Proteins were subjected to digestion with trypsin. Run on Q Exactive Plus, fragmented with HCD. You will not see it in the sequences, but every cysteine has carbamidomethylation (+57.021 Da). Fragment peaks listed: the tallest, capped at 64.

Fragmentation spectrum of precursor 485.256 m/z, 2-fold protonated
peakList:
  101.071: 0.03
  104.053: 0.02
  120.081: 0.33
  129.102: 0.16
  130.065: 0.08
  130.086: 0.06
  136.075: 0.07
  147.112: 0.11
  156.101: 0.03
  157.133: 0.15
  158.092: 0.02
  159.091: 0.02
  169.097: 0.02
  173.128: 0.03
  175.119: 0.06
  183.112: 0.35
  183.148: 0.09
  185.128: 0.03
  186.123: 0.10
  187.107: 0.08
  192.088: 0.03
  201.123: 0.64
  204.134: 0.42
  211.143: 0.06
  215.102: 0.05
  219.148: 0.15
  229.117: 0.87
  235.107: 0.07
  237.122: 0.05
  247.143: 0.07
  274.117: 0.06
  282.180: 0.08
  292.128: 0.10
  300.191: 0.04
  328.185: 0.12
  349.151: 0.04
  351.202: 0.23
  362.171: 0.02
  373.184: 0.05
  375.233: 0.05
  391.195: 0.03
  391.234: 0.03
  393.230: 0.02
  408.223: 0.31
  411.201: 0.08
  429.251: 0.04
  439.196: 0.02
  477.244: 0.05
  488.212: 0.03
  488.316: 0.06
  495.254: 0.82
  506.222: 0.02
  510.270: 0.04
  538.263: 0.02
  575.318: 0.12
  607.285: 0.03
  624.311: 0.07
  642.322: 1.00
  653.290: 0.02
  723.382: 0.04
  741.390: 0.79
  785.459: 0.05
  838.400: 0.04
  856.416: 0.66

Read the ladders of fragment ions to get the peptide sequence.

The neutral mass calculated from the precursor m/z 485.256 and charge 2+ is 968.497 Da.

Reading the y ions from the C-terminus, with water plus a proton (19.018) as the start:
y1 147.112: +128.094 = K
y2 204.134: +57.022 = G
y3 351.202: +147.068 = F
y4 408.223: +57.021 = G
y5 495.254: +87.031 = S
y6 642.322: +147.068 = F
y7 741.390: +99.068 = V
y8 856.416: +115.026 = D
From the last y ion up to MH+: 113.09 = L/I

The b series goes from the N-terminus, and its starting value is a proton (1.007):
b2 229.117: +228.110 = a gap that could be D + L/I, or E + V, or M + P
b3 328.185: +99.068 = V

The peptide assignment is LDVFSGFGK, for which the calculated mass is 968.497 Da. The ladders do not distinguish L from I.

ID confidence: 99%
Matched peaks: Imm-F (120.08); y1-H2O (129.10); y1-NH3 (130.09); y1 (147.11); y2-H2O (186.12); y2-NH3 (187.11); a2 (201.12); y2 (204.13); DV internal (215.10); VF-CO internal (219.15); b2 (229.12); FS internal (235.11); VF internal (247.14); FSG-H2O internal (274.12); FSG internal (292.13); a3 (300.19); b3 (328.19); SGFG internal (349.15); y3 (351.20); DVF internal (362.17); y4-NH3 (391.20); y4 (408.22); FSGF internal (439.20); y5-H2O (477.24); y5 (495.25); y6-H2O (624.31); y6 (642.32); y7-H2O (723.38); y7 (741.39); y8-H2O (838.40); y8 (856.42)